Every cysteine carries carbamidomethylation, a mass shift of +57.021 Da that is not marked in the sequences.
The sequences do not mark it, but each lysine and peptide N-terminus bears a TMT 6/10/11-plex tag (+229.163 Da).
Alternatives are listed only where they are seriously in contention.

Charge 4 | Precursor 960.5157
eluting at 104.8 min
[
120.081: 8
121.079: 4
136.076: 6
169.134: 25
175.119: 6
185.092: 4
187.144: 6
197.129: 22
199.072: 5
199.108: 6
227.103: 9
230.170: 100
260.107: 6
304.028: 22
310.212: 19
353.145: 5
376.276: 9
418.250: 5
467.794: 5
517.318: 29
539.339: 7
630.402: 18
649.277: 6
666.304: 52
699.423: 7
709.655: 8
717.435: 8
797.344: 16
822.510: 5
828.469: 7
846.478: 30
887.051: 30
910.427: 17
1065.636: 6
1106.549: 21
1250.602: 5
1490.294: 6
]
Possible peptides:
* STVLSEPVLFLKPSTAYAPEGSPVLMPAYCR (confidence 0.90)
Observed mass: 3838.034 Da | Residues the ladder does not order: S1-T2, P7-K12, P13-E20, G21-S22, P23-V24, P27-C30
Labelled peaks:
intact tag: 230.170
y5: 666.304
b6: 846.478
b12^2+: 887.051
b3: 517.318
internal-PV-CO: 169.134
internal-PV: 197.129
y9: 1106.549
internal-PVL: 310.212
b4: 630.402
y7: 910.427
y6: 797.344
internal-EP: 227.103
b5: 717.435
imm(F): 120.081
b5-H2O: 699.423
b6-H2O: 828.469
y1: 175.119
y5-NH3: 649.277
imm(Y): 136.076
internal-EP-CO: 199.108
y11: 1250.602
b2: 418.250
internal-PS: 185.092

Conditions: Sample: Mus musculus. The sample: material: liver. Protease for the digest: trypsin. Note that the instrument was Q Exactive HF.